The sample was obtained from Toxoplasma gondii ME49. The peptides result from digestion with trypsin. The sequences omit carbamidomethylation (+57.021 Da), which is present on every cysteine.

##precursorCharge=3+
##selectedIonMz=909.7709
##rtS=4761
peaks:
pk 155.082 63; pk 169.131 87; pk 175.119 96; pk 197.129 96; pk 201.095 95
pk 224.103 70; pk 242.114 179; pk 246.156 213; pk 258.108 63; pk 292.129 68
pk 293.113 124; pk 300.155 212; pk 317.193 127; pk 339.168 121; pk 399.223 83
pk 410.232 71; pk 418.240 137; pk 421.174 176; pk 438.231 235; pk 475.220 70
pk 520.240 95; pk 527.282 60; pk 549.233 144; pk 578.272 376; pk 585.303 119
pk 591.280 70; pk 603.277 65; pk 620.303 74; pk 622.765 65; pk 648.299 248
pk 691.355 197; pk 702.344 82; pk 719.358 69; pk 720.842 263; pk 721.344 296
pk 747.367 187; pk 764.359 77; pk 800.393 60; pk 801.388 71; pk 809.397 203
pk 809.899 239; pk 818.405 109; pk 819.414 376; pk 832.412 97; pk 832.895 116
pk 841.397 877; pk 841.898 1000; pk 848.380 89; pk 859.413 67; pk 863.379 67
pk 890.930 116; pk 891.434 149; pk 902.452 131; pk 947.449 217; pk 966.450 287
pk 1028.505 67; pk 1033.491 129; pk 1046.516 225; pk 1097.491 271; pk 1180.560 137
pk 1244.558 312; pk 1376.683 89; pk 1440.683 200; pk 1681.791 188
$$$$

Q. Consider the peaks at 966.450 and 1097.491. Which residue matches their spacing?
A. The gap comes to 131.041. The residue that fits is methionine (M), residue mass 131.040.

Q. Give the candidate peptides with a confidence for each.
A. GAYEQVVAEVPGSPVFMM(ox)QLCTAAR
Estimated probability: 0.98

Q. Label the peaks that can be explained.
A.
841.898 → y15(2+) M+1
841.397 → y15(2+)
578.272 → y5
819.414 → y7
1244.558 → y10
721.344 → y12(2+) M+1
966.450 → y8
1097.491 → y9
720.842 → y12(2+)
648.299 → b6
809.899 → y15-CH4SO(2+) M+1
438.231 → internal-PGSPV
1046.516 → b10
947.449 → b9
246.156 → y2
300.155 → internal-VAE
809.397 → y15-CH4SO(2+)
1440.683 → y12
691.355 → y6
1681.791 → y15
747.367 → b7
242.114 → internal-PGS
421.174 → b4
891.434 → y16(2+) M+1
549.233 → b5
418.240 → y4
1180.560 → y10-CH4SO
902.452 → y8-CH4SO
1033.491 → y9-CH4SO
317.193 → y3
293.113 → internal-YE
339.168 → internal-PGSP
585.303 → internal-PGSPVF
890.930 → y16(2+)
818.405 → b8
175.119 → y1
197.129 → internal-VP
520.240 → internal-YEQV
1376.683 → y12-CH4SO
399.223 → internal-VVAE
764.359 → y13(2+)
620.303 → a6
475.220 → y8-NH3(2+)
224.103 → internal-PGS-H2O
292.129 → b3
1028.505 → b10-H2O
258.108 → internal-EQ
155.082 → internal-PG
800.393 → b8-H2O